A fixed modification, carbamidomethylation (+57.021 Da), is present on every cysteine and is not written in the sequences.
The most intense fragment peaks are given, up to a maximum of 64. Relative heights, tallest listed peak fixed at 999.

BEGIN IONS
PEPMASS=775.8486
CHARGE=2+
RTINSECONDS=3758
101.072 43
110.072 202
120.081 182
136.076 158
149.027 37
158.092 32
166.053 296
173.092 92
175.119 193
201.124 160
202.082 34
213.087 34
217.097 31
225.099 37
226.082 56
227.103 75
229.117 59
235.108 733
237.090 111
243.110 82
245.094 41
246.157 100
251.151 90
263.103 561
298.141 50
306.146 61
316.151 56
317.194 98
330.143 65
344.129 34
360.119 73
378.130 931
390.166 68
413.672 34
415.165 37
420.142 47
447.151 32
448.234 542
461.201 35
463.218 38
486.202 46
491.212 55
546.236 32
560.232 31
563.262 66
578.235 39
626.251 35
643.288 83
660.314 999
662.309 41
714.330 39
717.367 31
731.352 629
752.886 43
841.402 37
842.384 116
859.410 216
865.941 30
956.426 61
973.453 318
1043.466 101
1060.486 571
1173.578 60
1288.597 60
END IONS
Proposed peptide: DFDLSNQAPDMAAR
Posterior probability: 99%
Other possibilities: none found
Bond coverage: 12 of 13
Measured neutral mass: 1549.683 Da
Cleavage: one end was not made by the enzyme
Peaks accounted for: y1 (175.119); y2 (246.157); y3 (317.194); y4 (448.234); y5 (563.262); y6 (660.314); y7 (731.352); y8 (859.410); y9 (973.453); y10 (1060.486); y11 (1173.578); y12 (1288.597); b2 (263.103); b3 (378.130); b4 (491.212); y1-NH3 (158.092); y5-NH3 (546.236); y6-NH3 (643.288); y7-NH3 (714.330); y8-H2O (841.402); y8-NH3 (842.384); y9-NH3 (956.426); y10-NH3 (1043.466); b2-H2O (245.094); b3-H2O (360.119); b5-H2O (560.232); a2 (235.108); a4 (463.218); internal LS (201.124); internal SN (202.082); internal PD (213.087); internal DL (229.117); internal NQ (243.110); internal DLS-H2O (298.141); internal DLS (316.151); internal SNQ (330.143); internal PDM (344.129); internal APDM (415.165); internal PDMAA (486.202); immonium Q (101.072); immonium F (120.081)

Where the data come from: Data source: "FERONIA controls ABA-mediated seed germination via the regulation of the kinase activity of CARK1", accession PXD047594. organism=Arabidopsis thaliana. Sample conditions: material: immunoprecipitated protein; extract: immunoprecipitation, tryptic digest. Peptides were generated by digestion with trypsin. Peptides were fragmented with HCD and the spectra were recorded on Q Exactive HF.